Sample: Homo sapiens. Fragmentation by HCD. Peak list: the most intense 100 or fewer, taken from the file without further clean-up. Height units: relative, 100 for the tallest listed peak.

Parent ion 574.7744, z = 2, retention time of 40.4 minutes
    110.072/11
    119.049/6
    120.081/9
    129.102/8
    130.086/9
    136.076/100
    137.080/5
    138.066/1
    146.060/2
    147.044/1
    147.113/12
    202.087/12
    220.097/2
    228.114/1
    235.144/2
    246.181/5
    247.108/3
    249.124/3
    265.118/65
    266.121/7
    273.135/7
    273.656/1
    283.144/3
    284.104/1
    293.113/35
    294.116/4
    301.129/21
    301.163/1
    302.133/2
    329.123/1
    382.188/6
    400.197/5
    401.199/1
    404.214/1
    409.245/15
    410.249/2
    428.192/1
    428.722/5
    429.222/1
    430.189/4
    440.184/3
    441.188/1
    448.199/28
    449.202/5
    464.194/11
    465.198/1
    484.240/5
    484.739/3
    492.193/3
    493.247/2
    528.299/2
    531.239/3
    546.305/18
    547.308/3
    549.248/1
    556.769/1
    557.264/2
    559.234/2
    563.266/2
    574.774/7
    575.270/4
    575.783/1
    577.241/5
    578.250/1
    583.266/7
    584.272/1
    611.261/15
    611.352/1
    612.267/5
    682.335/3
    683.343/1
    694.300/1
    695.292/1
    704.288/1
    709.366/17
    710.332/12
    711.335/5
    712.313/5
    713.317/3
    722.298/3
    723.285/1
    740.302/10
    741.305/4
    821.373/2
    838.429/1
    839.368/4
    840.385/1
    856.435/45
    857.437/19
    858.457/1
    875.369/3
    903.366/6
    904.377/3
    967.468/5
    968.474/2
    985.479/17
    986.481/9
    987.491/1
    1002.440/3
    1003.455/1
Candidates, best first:
1. YEFYHYVK (prob. 0.99)
Modified residues: none | Theoretical neutral mass: 1147.5338 Da | Precursor mass error: +0.3 ppm | Cleavages seen: 7 of 7 | Measured neutral mass: 1147.534 Da
Ion assignments: 147.11 = y1, 246.18 = y2, 409.25 = y3, 546.31 = y4, 273.66 = y4 2+, 709.37 = y5, 856.44 = y6, 428.72 = y6 2+, 985.48 = y7, 493.25 = y7 2+, 293.11 = b2, 440.18 = b3, 740.30 = b5, 903.37 = b6, 1002.44 = b7, 129.10 = y1-H2O, 130.09 = y1-NH3, 967.47 = y7-H2O, 484.24 = y7-H2O 2+, 722.30 = b5-H2O, 265.12 = a2, 712.31 = a5, 875.37 = a6, 574.77 = precursor 2+, 273.14 = internal-YH-CO, 301.13 = internal-YH, 400.20 = internal-HYV, 448.20 = internal-FYH, 464.19 = internal-YHY, 563.27 = internal-YHYV, 577.24 = internal-EFYH, 611.26 = internal-FYHY, 110.07 = imm. H, 120.08 = imm. F, 136.08 = imm. Y, 137.08 = imm. Y isotope, 266.12 = a2 isotope, 294.12 = b2 isotope, 302.13 = internal-YH isotope, 401.20 = internal-HYV isotope, 410.25 = y3 isotope, 429.22 = y6 2+ isotope, 441.19 = b3 isotope, 449.20 = internal-FYH isotope, 465.20 = internal-YHY isotope, 484.74 = y7-H2O 2+ isotope, 547.31 = y4 isotope, 575.27 = precursor 2+ isotope, 612.27 = internal-FYHY isotope, 713.32 = a5 isotope, 741.31 = b5 isotope, 857.44 = y6 isotope, 904.38 = b6 isotope, 968.47 = y7-H2O isotope, 986.48 = y7 isotope, 987.49 = y7 2nd isotope